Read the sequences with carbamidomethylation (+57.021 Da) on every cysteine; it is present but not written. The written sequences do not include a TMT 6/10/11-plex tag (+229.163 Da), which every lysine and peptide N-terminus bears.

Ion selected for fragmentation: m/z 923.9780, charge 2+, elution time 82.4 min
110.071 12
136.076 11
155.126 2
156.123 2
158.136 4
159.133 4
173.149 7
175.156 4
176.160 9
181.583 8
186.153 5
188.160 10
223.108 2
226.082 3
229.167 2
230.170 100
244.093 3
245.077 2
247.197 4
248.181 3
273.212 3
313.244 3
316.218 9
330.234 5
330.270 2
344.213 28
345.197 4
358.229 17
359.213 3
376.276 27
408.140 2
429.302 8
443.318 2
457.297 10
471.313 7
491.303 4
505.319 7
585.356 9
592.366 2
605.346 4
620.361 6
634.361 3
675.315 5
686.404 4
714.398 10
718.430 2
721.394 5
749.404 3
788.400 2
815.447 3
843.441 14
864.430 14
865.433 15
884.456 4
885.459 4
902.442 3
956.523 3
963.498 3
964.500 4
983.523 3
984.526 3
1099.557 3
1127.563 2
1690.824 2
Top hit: NLYEDVYSEEK (firm)
Chemical formula: C77[13C]8H129N15[15N]2O28 | Calculated mass: 1845.9402 Da | Precursor error: +0.7 ppm | Explained intensity: 56% | Cleavages seen: 10 of 10 | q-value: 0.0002 | Species: Plasmodium falciparum
Fragment matches:
376.276 → y1
505.319 → y2
634.361 → y3
721.394 → y4
884.456 → y5
983.523 → y6
344.213 → b1
457.297 → b2
620.361 → b3
749.404 → b4
864.430 → b5
963.498 → b6
316.218 → a1
429.302 → a2
592.366 → a3
408.140 → int. YED
136.076 → immonium Y
230.170 → cleaved tag
865.433 → b5 isotope
885.459 → y5 isotope
984.526 → y6 isotope

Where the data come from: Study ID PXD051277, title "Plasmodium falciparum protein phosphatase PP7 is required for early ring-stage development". Species sampled: Plasmodium falciparum 3D7. Recorded for this sample: strain: 3D7 DiCre PP7-HA:loxP; material: schizonts (saponin-lysed parasite pellet); medium: RPMI 1640 with Albumax II in human erythrocytes; extract: SMOAC phosphopeptide enrichment, basic reversed-phase fractionation; tmt channels: vehicle (DMSO) vs rapamycin-induced PP7 disruption, 5 each; fraction: fraction 4. Cleavage enzyme: trypsin. Instrument used: Orbitrap Eclipse. Fragmentation used: HCD.